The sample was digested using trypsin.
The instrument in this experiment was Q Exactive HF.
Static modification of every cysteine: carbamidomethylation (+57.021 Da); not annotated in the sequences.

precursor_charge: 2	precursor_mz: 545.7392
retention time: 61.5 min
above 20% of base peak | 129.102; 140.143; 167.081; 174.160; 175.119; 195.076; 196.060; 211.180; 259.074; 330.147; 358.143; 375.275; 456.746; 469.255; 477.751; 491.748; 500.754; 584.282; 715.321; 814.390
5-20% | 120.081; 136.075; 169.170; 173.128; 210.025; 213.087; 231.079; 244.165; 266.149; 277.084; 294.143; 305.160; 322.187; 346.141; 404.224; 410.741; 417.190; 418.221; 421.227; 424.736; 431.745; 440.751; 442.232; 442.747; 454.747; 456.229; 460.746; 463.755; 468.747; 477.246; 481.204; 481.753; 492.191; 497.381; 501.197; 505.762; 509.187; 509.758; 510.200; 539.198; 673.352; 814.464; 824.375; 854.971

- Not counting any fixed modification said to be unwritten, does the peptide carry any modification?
  Yes, modified as follows: oxidation on M2.

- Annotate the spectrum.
  120.081 -> immonium F, 175.119 -> y1, 213.087 -> b2-CH4SO, 259.074 -> b2-H2O, 277.084 -> b2, 305.160 -> y2-NH3, 322.187 -> y2, 346.141 -> internal-VMD, 358.143 -> b3-H2O, 469.255 -> y3, 584.282 -> y4, 715.321 -> y5, 814.390 -> y6

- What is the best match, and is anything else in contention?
  EM(ox)VMDFFR
Estimated probability: 0.99

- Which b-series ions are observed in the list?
  b2.